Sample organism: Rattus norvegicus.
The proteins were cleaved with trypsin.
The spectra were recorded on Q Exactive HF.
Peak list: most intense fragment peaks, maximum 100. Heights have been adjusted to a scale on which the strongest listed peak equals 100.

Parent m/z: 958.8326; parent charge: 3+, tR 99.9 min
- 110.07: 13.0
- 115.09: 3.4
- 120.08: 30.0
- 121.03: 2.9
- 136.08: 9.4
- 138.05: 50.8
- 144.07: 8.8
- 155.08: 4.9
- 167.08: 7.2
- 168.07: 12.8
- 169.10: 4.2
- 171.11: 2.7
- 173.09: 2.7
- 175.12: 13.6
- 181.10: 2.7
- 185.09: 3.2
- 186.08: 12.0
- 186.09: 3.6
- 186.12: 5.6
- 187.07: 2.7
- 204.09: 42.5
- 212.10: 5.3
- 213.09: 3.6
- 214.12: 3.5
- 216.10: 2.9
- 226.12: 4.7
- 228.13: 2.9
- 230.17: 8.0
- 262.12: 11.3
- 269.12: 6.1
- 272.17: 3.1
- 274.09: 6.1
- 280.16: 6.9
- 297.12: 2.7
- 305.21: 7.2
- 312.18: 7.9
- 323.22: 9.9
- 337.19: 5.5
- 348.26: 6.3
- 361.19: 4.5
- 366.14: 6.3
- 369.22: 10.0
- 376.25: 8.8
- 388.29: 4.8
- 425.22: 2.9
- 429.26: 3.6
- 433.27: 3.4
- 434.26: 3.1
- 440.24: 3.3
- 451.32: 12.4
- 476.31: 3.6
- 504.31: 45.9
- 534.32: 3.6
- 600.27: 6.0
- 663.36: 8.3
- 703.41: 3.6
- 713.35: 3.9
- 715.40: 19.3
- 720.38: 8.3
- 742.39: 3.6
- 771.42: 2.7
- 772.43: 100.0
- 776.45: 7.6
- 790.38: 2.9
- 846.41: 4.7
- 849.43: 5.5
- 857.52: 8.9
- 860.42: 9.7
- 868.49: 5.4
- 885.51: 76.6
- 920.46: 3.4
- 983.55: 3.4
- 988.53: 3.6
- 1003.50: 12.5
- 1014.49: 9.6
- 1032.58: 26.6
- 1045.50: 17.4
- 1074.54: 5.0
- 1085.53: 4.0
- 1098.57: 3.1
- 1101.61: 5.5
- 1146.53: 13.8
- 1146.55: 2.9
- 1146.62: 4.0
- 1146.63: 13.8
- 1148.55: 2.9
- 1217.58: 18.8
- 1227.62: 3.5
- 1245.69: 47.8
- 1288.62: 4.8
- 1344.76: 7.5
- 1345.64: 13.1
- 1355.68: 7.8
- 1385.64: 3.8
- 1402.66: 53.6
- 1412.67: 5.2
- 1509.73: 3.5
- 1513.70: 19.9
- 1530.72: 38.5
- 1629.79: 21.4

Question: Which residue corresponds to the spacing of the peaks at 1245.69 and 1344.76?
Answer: Measured gap 99.07 versus residue mass 99.07: a match to valine (V).

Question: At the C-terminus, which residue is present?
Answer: R (arginine).

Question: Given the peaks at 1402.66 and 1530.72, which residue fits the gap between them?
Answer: Observed difference: 128.06. Matching residue: glutamine (Q). Residue mass: 128.06.

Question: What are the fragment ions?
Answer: 175.12 y1+; 312.18 y2+; 440.24 y3+; 600.27 y4+; 713.35 y5+; 860.42 y6+; 1045.50 y8+; 1146.55 y9+; 1217.58 y10+; 1288.62 y11+; 1345.64 y12+; 1402.66 y13+; 1530.72 y14+; 1629.79 y15+; 376.25 b1+; 433.27 b2+; 504.31 b3+; 715.40 b5+; 772.43 b6+; 885.51 b7+; 1032.58 b8+; 1146.62 b9+; 1245.69 b10+; 1344.76 b11+; 1385.64 y13-NH3+; 1513.70 y14-NH3+; 868.49 b7-NH3+; 348.26 a1+; 476.31 a3+; 857.52 a7+; 155.08 int(AT-H2O); 169.10 int(AP); 171.11 int(GL); 173.09 int(AT); 186.09 int(QG); 186.12 int(NV-CO); 212.10 int(PN); 214.12 int(NV); 226.12 int(GAP); 228.13 int(VQ); 262.12 int(FN); 269.12 int(PNG); 361.19 int(FNV); 110.07 H immonium; 120.08 F immonium; 305.21 cleaved tag

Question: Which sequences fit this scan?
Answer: [TMTpro]-AGAPNGLFNVVQGGAATGQFLC[Carbamidomethyl]QHR, very strong